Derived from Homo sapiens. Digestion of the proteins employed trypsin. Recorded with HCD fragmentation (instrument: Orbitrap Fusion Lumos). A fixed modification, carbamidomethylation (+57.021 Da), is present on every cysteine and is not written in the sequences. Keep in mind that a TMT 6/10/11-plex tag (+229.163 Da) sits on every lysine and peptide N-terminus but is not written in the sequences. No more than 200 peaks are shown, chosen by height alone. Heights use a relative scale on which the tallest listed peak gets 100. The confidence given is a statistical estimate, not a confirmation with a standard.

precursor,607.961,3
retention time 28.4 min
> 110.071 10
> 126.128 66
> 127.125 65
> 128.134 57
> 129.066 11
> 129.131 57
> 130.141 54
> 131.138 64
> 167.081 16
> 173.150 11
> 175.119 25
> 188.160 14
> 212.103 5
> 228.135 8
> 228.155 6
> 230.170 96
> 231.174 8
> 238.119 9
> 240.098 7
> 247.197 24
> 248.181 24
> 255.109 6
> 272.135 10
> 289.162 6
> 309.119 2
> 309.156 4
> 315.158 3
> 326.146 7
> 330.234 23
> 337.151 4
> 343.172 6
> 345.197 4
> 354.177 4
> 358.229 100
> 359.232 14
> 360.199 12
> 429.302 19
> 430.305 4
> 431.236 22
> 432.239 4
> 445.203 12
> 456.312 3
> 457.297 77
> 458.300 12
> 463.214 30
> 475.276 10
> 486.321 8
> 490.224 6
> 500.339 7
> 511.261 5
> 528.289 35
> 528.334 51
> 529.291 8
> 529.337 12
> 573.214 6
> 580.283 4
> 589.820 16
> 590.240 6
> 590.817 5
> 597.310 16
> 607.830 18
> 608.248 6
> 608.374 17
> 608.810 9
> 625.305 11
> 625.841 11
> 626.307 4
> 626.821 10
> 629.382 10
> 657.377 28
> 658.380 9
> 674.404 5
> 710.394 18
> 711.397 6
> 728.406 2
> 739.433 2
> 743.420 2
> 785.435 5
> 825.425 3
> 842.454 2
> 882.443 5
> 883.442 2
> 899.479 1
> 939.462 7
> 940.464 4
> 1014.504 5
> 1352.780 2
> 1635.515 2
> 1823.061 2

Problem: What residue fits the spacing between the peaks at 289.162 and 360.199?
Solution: The peaks are 71.037 apart, matching alanine (A) with residue mass 71.037.

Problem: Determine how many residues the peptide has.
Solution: The peptide is 15 residues long.

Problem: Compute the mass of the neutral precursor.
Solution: 1820.861 Da, the result of (m/z minus 1.00728) times 3.

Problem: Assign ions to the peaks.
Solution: 126.13 -> reporter ion | 127.13 -> reporter ion | 128.13 -> reporter ion | 129.13 -> reporter ion | 130.14 -> reporter ion | 131.14 -> reporter ion | 175.12 -> y1 | 230.17 -> intact tag | 231.17 -> intact tag M+1 | 272.14 -> y2-NH3 | 289.16 -> y2 | 330.23 -> a1 | 343.17 -> y3-NH3 | 354.18 -> internal-PAAN | 358.23 -> b1 | 359.23 -> b1 M+1 | 360.20 -> y3 | 429.30 -> a2 | 430.31 -> a2 M+1 | 431.24 -> y4 | 432.24 -> y4 M+1 | 457.30 -> b2 | 458.30 -> b2 M+1 | 500.34 -> a3 | 511.26 -> y5-NH3 | 528.29 -> y5 | 528.33 -> b3 | 529.29 -> y5 M+1 | 529.34 -> b3 M+1 | 597.31 -> y6-H3PO4 | 629.38 -> a4 | 657.38 -> b4 | 658.38 -> b4 M+1 | 710.39 -> y7-H3PO4 | 711.40 -> y7-H3PO4 M+1 | 785.44 -> b5 | 825.43 -> b6-NH3 | 842.45 -> b6 | 899.48 -> b7 | 939.46 -> y10-H3PO4 | 940.46 -> y10-H3PO4 M+1 | 1014.50 -> b8

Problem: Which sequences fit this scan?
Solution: QVAEQGGDLS(+79.97)PAANR, 99%

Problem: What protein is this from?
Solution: Serine/threonine-protein kinase 10 (STK10, O94804), residues 429 to 443.

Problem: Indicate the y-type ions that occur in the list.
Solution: y1, y2, y3, y4 and y5.

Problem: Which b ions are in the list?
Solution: b1, b2, b3, b4, b5, b6, b7 and b8.

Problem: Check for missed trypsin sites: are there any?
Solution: Count: 0.